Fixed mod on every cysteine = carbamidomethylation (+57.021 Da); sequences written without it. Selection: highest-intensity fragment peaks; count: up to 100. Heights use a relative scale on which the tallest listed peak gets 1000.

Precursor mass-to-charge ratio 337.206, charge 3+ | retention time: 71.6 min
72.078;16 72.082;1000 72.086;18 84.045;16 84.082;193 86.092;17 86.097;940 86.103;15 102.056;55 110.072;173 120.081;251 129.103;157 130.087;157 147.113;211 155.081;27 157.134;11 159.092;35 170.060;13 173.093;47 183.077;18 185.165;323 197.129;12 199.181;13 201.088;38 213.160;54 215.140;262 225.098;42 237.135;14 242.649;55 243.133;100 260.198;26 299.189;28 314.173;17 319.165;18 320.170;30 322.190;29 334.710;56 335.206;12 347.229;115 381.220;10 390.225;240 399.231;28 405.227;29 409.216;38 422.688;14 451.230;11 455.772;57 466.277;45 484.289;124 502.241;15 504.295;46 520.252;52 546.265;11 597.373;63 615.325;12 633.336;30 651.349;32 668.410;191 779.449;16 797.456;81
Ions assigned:
147.113 y1 +K
260.198 y2 +I
347.229 y3 +S
484.289 y4 +H
242.649 y4 2+
597.373 y5 +L
299.189 y5 2+
668.410 y6 +A
334.710 y6 2+
797.456 y7 +E
399.231 y7 2+
455.772 y8 2+ +L
213.160 b2 +VL
129.103 y1-H2O
130.087 y1-NH3
466.277 y4-H2O
779.449 y7-H2O
390.225 y7-H2O 2+
185.165 a2
173.093 EA-CO internal
183.077 EA-H2O internal
201.088 EA internal
215.140 LE-CO internal
225.098 HS internal
243.133 LE internal
314.173 LEA internal
322.190 ALH internal
451.230 EALH internal
72.082 V immonium
84.045 E-H2O immonium
84.082 K-NH3 immonium
86.097 L/I immonium
102.056 E immonium
110.072 H immonium
Match: VLEALHSIK (confident)
Mods: none | Theoretical neutral mass: 1008.5968 Da | Share of listed intensity explained: 86% | Backbone bonds with an ion: 8 of 8 | Precursor neutral mass: 1008.596 Da | Order not shown by the fragments: none

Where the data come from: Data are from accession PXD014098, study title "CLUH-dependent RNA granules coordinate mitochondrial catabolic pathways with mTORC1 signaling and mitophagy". The sample analysed here came from Mus musculus. Experimental condition: material: primary hepatocytes; genotype: liver-specific Cluh knockout. The peptides result from digestion with trypsin. Instrument: Q Exactive, HCD.